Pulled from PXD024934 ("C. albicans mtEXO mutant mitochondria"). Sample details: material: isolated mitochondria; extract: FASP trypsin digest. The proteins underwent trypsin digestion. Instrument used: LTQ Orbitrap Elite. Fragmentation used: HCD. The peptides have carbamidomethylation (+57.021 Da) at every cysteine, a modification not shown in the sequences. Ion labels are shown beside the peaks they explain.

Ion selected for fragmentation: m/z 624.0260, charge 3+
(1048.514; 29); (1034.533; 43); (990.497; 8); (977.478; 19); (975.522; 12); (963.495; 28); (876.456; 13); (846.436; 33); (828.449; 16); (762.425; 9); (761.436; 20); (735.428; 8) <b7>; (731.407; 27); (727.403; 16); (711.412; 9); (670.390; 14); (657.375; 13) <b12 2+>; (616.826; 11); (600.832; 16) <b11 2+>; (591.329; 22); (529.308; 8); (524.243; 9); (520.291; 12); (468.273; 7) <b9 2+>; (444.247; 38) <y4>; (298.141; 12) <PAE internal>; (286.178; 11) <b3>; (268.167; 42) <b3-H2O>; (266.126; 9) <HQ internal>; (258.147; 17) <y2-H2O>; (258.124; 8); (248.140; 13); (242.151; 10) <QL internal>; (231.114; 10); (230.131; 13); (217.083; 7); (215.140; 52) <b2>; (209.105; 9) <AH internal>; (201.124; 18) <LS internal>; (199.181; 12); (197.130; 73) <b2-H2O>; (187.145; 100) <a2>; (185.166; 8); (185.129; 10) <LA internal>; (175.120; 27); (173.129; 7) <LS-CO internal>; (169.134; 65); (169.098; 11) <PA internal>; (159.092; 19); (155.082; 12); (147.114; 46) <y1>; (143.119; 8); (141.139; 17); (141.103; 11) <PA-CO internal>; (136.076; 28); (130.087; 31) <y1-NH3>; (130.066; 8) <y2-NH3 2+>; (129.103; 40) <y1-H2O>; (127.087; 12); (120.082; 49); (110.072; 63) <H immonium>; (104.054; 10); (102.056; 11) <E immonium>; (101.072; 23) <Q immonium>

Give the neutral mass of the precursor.
1869.056 Da, where the mass equals 3 times (m/z − 1.00728).

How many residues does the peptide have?
Residues: 17.

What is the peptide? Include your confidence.
LTAHQLALSHQLLPAEK
Probability: 98%

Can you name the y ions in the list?
y1 and y4.